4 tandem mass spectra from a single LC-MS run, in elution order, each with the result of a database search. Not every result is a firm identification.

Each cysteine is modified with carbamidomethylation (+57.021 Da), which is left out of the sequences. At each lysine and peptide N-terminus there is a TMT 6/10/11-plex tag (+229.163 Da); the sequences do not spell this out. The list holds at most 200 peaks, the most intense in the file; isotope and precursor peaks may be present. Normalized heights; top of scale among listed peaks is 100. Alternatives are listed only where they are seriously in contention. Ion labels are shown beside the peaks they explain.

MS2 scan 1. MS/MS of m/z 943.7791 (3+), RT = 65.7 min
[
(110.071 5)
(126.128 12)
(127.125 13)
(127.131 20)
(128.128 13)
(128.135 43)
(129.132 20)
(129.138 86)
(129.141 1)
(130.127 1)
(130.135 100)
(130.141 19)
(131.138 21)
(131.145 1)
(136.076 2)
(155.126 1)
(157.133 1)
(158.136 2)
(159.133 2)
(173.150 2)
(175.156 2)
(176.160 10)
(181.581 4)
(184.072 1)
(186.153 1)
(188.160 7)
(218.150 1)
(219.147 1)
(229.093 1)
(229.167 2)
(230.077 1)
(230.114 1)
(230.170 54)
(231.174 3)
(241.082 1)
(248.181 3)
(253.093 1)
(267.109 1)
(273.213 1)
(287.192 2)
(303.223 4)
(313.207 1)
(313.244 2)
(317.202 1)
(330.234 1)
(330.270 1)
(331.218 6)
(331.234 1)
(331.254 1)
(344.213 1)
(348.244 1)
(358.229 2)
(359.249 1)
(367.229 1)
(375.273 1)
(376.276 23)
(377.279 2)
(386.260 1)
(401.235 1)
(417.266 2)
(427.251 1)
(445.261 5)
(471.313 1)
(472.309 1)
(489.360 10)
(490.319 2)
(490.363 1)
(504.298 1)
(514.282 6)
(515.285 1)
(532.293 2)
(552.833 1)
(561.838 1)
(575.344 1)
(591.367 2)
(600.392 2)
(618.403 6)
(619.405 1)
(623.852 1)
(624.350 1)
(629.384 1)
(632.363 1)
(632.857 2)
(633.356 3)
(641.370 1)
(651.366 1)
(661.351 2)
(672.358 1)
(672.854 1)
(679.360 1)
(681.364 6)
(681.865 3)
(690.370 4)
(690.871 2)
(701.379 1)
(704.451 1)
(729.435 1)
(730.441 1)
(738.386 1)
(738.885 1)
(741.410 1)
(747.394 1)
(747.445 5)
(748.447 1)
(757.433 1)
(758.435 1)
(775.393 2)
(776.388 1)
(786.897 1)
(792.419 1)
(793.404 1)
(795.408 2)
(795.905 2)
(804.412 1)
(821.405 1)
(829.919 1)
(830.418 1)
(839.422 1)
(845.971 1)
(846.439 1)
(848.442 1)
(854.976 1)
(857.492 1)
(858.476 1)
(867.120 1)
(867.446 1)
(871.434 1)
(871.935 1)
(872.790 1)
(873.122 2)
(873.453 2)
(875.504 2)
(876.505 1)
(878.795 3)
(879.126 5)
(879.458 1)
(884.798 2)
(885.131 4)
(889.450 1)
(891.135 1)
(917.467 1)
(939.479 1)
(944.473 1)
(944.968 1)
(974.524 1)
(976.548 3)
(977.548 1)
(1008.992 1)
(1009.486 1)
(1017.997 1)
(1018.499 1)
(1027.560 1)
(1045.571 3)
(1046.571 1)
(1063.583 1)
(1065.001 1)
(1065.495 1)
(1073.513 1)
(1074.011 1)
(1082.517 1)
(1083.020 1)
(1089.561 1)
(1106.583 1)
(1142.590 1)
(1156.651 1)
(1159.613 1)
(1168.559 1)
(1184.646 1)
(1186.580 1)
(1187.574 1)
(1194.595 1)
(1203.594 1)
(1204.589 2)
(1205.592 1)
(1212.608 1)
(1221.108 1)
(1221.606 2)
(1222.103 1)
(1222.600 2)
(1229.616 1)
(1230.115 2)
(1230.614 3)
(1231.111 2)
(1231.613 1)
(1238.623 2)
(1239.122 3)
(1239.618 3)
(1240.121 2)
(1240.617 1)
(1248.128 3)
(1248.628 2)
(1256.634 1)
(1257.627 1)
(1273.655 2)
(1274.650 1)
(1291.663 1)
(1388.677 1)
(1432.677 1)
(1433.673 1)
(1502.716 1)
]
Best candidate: not identified
Measured neutral mass: 2828.315 Da

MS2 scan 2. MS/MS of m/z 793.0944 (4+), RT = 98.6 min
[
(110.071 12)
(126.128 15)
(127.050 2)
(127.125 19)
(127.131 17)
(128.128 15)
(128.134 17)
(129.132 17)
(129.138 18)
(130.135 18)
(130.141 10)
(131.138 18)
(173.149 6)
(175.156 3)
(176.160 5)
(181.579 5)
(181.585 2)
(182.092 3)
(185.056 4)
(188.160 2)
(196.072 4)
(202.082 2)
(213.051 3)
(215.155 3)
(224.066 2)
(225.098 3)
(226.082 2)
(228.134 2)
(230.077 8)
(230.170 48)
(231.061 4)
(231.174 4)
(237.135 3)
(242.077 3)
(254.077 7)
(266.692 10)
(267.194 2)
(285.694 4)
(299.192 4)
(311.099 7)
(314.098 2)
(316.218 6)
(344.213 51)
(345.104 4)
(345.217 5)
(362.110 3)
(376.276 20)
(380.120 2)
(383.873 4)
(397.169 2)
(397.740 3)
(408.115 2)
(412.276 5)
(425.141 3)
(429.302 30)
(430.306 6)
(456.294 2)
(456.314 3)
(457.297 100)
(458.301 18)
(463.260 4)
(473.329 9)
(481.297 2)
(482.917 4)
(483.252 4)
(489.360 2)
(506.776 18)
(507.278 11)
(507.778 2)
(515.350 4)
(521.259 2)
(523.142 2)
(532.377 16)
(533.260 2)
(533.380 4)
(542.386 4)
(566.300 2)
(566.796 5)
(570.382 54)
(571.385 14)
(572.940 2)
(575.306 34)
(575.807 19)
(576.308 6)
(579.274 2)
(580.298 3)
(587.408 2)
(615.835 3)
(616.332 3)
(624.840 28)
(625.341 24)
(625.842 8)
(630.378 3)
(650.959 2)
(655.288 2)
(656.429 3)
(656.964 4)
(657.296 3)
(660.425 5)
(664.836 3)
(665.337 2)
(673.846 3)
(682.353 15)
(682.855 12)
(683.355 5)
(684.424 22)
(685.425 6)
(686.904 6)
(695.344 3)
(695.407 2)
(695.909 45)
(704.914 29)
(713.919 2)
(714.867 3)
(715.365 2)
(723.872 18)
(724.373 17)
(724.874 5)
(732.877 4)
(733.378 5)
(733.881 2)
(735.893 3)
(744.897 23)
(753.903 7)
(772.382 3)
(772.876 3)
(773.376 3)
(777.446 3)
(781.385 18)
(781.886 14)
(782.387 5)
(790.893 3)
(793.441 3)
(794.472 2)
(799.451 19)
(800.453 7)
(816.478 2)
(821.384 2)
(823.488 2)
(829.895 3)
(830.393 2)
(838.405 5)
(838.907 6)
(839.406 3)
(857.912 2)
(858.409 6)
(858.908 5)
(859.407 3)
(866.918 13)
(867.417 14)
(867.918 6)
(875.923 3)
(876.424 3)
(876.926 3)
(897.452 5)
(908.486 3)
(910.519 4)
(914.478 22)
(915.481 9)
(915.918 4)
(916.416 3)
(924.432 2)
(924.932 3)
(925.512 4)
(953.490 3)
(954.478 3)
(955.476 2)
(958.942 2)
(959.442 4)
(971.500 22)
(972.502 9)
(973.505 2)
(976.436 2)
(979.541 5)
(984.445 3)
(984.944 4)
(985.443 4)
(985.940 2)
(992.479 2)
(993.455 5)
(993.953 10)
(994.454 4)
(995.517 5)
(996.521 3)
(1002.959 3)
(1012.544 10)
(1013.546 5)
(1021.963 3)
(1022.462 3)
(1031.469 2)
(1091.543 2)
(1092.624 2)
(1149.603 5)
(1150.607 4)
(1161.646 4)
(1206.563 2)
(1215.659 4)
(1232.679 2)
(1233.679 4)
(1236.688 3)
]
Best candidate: unidentified
Measured neutral mass: 3168.348 Da

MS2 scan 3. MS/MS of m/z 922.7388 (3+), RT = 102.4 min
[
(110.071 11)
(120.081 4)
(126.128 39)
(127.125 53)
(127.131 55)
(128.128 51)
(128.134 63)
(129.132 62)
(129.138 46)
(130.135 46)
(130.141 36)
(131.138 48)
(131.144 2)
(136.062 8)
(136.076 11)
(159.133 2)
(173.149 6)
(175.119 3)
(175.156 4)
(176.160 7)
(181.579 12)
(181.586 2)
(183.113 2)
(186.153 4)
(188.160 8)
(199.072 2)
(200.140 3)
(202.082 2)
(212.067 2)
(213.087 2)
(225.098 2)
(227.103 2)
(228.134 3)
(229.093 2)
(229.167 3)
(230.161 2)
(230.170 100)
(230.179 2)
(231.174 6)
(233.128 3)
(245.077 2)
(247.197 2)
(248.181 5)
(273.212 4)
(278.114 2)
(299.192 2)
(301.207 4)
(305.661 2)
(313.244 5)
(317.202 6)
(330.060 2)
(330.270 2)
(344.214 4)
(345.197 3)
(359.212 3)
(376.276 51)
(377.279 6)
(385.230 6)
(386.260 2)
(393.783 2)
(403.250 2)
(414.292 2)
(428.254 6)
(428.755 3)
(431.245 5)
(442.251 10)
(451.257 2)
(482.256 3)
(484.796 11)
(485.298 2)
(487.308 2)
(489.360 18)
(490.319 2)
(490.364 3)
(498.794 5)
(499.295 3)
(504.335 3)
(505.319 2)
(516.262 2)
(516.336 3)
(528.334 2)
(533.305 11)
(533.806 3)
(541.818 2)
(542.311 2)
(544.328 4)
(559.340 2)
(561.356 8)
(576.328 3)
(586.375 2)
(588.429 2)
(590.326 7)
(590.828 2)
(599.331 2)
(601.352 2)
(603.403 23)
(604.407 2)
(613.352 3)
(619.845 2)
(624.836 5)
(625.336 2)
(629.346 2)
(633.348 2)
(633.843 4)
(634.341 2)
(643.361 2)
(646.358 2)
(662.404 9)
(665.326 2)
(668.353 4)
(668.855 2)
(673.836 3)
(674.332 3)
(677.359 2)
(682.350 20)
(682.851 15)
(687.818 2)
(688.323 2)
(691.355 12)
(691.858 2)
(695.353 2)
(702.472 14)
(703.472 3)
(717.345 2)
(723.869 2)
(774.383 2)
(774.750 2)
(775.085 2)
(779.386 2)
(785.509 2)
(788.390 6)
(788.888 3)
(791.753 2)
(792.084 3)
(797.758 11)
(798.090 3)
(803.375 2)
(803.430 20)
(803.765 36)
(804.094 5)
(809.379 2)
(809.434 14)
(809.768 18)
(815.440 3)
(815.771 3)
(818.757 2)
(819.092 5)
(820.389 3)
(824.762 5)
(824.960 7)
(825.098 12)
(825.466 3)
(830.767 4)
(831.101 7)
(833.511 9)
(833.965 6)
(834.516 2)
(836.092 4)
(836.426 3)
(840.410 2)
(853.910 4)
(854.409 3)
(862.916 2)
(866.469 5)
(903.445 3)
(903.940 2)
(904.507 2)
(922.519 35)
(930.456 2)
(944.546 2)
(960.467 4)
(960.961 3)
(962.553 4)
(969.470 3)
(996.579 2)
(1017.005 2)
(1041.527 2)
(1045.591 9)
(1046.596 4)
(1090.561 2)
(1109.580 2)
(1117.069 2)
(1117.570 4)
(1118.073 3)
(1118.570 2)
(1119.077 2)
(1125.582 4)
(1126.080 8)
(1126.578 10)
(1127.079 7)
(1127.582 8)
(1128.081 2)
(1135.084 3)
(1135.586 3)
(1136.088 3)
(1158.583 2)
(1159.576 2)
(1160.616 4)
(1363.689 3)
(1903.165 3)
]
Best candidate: no confident match
Measured neutral mass: 2765.195 Da

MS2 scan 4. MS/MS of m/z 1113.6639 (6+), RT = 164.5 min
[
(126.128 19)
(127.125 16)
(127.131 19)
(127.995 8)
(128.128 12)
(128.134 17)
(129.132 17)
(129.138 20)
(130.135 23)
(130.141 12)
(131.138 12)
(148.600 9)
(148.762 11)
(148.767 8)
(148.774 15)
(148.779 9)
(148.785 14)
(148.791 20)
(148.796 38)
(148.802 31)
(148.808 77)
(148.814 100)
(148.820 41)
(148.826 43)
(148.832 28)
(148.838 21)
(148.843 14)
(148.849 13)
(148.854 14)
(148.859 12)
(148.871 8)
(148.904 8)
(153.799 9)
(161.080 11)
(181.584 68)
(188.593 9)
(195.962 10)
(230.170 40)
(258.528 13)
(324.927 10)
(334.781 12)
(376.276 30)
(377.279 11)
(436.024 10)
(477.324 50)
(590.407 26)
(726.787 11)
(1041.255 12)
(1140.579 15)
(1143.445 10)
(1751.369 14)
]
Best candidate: unknown
Measured neutral mass: 6675.940 Da

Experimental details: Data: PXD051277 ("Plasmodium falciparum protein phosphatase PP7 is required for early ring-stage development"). The sample was taken from Plasmodium falciparum 3D7. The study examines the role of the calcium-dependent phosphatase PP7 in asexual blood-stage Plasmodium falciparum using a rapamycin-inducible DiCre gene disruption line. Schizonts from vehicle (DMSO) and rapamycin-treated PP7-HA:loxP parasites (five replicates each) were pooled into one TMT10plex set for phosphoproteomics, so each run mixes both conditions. Sample conditions: strain: 3D7 DiCre PP7-HA:loxP; material: schizonts (saponin-lysed parasite pellet); medium: RPMI 1640 with Albumax II in human erythrocytes; extract: SMOAC phosphopeptide enrichment, basic reversed-phase fractionation; tmt channels: vehicle (DMSO) vs rapamycin-induced PP7 disruption, 5 each; fraction: fraction 4. Proteolysis: trypsin. Acquired on Orbitrap Eclipse with HCD.